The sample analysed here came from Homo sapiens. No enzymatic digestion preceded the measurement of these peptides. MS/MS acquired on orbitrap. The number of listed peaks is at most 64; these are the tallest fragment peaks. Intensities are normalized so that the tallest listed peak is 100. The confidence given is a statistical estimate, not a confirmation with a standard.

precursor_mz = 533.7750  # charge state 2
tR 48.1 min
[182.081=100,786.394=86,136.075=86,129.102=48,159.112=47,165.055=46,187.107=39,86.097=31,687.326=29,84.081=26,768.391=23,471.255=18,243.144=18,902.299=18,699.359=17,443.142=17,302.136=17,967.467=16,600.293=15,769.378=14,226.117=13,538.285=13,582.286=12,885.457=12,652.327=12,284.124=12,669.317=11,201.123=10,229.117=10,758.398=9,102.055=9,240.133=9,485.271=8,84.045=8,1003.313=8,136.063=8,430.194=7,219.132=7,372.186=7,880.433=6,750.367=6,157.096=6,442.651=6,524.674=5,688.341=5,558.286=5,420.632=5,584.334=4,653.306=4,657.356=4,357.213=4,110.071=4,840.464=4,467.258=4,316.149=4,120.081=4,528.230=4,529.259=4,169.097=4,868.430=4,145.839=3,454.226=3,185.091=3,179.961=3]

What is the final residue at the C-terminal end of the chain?
Y (tyrosine).

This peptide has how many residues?
The peptide has 10 residues.

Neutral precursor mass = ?
Computed: 1065.535 Da. Method: (m/z − 1.00728) × 2.

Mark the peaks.
ion	m/z
y1	182.081
y4	467.258
y5	582.286
y6	669.317
b5	485.271
b6	600.293
b7	687.326
b8	786.394
b9	885.457
b8-H2O	768.391
b8-NH3	769.378
b9-NH3	868.430
a8	758.398
int. SV-CO	159.112
int. SV-H2O	169.097
int. SV	187.107
int. LS	201.123
int. DSV-H2O	284.124
int. DSV	302.136
int. LSD	316.149
imm. L/I	86.097
imm. Y	136.075

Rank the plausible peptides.
NIGLSDSVVY (98%)

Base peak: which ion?
m/z 182.081 is identified as y1, representing the last residue (Y), charge 1+.

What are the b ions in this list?
b5, b6, b7, b8 and b9.

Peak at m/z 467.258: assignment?
The signal at m/z 467.258 corresponds to y4, namely the last 4 residues (SVVY), charge 1+.